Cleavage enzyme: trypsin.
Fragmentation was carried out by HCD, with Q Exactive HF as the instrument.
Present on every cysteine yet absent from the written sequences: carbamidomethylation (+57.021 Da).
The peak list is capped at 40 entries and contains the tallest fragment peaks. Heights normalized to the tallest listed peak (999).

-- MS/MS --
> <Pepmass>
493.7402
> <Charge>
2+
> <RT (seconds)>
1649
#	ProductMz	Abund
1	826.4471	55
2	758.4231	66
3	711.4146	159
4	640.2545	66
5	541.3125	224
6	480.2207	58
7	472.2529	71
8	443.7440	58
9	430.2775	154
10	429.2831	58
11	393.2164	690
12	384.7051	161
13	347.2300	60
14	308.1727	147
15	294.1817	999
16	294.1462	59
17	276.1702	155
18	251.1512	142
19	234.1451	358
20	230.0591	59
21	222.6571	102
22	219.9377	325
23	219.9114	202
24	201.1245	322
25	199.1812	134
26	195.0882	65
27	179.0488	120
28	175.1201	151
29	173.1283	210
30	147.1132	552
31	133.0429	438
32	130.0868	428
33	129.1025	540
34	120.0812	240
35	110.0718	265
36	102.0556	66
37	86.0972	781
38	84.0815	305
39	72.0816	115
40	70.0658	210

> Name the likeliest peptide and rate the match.
1. CN[+0.9840]GIGHISK (very strong)

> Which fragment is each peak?
147.1132 y1+, 234.1451 y2+, 347.2300 y3+, 541.3125 y5+, 711.4146 y7+, 826.4471 y8+, 640.2545 b6+, 129.1025 y1-H2O+, 130.0868 y1-NH3+, 133.0429 a1+, 308.1727 int. IGH, 84.0815 K-NH3 immonium, 86.0972 L/I immonium, 110.0718 H immonium

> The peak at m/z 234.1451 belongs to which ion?
For m/z 234.1451, the assignment is y2+: the last 2 residues (SK), charge 1+.

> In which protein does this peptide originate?
CCHC-type zinc finger nucleic acid binding protein (CNBP, Q8T8R1), residues 80 to 88.

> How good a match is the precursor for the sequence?
By calculation the m/z is 493.7398, which means an error of +0.7 ppm.

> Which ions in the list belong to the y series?
y1, y2, y3, y5, y7 and y8.